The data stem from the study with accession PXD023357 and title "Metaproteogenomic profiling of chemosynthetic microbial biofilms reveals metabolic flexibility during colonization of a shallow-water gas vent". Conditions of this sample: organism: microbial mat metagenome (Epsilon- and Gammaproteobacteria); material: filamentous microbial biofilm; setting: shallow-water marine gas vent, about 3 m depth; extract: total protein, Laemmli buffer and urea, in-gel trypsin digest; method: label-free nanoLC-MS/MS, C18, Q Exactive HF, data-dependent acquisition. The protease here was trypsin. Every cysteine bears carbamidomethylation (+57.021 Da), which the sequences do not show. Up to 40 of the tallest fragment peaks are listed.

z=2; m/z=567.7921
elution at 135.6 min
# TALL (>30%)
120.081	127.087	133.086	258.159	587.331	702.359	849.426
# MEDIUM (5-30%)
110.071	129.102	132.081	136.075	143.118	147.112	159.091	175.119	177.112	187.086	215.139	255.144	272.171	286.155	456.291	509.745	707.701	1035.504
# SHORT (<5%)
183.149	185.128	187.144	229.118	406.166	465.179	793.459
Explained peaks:
ion	m/z
y1	175.119
y2	272.171
y4	456.291
y5	587.331
y6	702.359
y7	849.426
y8	1035.504
b2	286.155
y2-NH3	255.144
y8-NH3^2	509.745
a2	258.159
internal-AI	185.128
internal-FDMA	465.179
imm(F)	120.081
imm(W)	159.091
Call: VWFDMAIPR - 99%
Chemical formula: C54H79N13O12S
Calculated mass: 1133.5692 Da
Mass error: +0.4 ppm
Bond coverage: 7 of 8